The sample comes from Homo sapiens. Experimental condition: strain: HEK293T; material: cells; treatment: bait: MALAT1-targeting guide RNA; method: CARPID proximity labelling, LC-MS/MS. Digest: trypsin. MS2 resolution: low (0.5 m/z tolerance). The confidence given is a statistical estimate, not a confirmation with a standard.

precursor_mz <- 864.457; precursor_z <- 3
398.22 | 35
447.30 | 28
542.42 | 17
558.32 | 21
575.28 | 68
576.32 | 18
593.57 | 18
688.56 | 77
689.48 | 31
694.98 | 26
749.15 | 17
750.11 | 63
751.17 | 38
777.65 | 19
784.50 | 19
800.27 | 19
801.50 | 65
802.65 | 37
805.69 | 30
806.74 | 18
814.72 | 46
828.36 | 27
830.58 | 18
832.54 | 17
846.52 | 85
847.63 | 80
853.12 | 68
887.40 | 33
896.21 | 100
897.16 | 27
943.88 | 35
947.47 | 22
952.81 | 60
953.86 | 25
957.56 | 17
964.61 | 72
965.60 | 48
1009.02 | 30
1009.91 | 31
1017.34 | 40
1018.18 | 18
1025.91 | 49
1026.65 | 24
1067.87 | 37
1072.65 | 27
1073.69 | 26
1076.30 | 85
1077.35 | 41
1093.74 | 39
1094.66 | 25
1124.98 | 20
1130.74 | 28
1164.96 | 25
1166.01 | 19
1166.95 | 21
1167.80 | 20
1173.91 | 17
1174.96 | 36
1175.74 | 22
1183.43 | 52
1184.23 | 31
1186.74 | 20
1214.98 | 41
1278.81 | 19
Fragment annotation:
447.30,y4+
575.28,y5+
688.56,y6+
801.50,y7+
964.61,y8+
1093.74,y9+
1278.81,y11+
1025.91,y18++
1076.30,y19++
1183.43,y21++
542.42,b5+
1072.65,b10+
593.57,b11++
750.11,b14++
814.72,b15++
896.21,b16++
952.81,b17++
1009.02,b18++
1173.91,b21++
558.32,y5-NH3+
784.50,y7-NH3+
694.98,y12-H2O++
805.69,b15-H2O++
1164.96,b21-H2O++ or y10+
576.32,y5+ isotope
689.48,y6+ isotope
802.65,y7+ isotope
965.60,y8+ isotope
1094.66,y9+ isotope
Peptide matches: {"IITITGTQDQ[Deamidated]IQNAQ[Deamidated]YLLQNSVK": 0.45, "IITITGTQDQIQ[Deamidated]NAQ[Deamidated]YLLQNSVK": 0.30, "IITITGTQ[Deamidated]DQIQNAQ[Deamidated]YLLQNSVK": 0.05}
Same sequence; the site is what is uncertain.
Protein match: Heterogeneous nuclear ribonucleoprotein K (HNRNPK, P61978) | Precursor neutral mass: 2590.349 Da